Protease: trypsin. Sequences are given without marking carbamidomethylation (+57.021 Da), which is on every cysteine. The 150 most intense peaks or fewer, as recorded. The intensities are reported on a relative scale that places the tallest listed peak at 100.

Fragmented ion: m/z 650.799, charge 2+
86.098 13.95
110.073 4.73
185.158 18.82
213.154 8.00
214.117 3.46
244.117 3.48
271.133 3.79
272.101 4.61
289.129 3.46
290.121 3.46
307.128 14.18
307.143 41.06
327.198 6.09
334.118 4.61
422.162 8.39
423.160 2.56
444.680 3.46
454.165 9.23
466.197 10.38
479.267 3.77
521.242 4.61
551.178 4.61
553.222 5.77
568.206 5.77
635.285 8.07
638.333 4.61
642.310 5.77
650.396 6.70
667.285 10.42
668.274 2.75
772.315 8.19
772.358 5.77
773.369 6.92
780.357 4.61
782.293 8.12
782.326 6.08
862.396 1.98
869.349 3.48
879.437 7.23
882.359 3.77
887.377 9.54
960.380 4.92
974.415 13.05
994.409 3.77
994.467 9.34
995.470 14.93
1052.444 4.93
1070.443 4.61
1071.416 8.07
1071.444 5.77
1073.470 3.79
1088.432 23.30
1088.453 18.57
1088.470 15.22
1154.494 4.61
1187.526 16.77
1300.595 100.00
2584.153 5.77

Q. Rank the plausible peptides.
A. LVNSDHNVDCK [almost certain]

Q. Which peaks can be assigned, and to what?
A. y2 307.143, y4 521.242, y5 635.285, y6 772.358, y7 887.377, y8 974.415, y9 1088.453, y10 1187.526, b3 327.198, b7 780.357, b8 879.437, b9 994.467, b10 1154.494, y2-17 290.121, y7-18 869.349, y9-18 1070.443, y9-17 1071.416, b8-17 862.396, precursor 1300.595, imm(L/I) 86.098, imm(H) 110.073, y9-18 13C 1071.444

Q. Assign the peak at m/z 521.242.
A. That's y4 at m/z 521.242, in other words the last 4 residues (VDCK), charge 1+.

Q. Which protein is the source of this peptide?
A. PhnA (phnA, O50577, Helicobacter pylori), residues 83 to 93; it is shared, with other genes numbering 27.

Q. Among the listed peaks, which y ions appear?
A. y2, y4, y5, y6, y7, y8, y9 and y10.

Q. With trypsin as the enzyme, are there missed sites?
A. No.